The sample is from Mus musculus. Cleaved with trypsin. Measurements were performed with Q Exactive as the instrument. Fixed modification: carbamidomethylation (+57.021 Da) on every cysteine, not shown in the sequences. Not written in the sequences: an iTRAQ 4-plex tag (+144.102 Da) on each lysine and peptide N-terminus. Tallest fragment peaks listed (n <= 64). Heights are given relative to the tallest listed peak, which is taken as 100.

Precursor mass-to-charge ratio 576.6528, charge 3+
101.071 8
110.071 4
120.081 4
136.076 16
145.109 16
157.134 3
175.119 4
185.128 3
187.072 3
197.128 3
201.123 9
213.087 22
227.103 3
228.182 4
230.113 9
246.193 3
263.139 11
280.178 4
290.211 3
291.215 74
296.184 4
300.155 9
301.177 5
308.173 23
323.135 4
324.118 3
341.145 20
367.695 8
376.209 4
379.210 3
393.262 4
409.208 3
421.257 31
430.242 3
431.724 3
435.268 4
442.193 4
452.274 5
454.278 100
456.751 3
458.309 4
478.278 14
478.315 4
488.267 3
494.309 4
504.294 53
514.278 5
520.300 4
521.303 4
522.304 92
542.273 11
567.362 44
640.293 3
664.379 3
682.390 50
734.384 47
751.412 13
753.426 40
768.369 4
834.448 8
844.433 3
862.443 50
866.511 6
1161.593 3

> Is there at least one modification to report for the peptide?
No.

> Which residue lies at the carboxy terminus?
Lysine, i.e. K.

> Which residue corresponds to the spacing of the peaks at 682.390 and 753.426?
They sit 71.036 apart, and that matches alanine (A) (residue mass 71.037).

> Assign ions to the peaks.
{"imm(Q)": 101.071, "imm(Y)": 136.076, "cleaved tag": 145.109, "internal-LA-CO": 157.134, "internal-LA": 185.128, "internal-AD": 187.072, "internal-PD": 213.087, "a1+": 280.178, "y1+": 291.215, "internal-LAD": 300.155, "b1+": 308.173, "internal-PDQ": 341.145, "a2+": 393.262, "b2+": 421.257, "internal-TPDQ": 442.193, "y2+": 454.278, "a3+": 494.309, "b3-H2O+": 504.294, "b3+": 522.304, "y3+": 567.362, "internal-PDQLAD": 640.293, "y4-H2O+": 664.379, "y4+": 682.390, "b5+": 734.384, "y5+": 753.426, "a6+": 834.448, "b6-H2O+": 844.433, "b6+": 862.443, "y6+": 866.511, "b9+": 1161.593}

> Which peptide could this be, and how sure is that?
* YITPDQLADLYK (99%)

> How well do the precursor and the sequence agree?
The calculated m/z equals 576.6535; accordingly, the error equals -1.1 ppm.

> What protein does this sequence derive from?
Alpha-enolase (Eno1, P17182), residues 270 to 281.

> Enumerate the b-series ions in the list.
b1, b2, b3, b5, b6 and b9.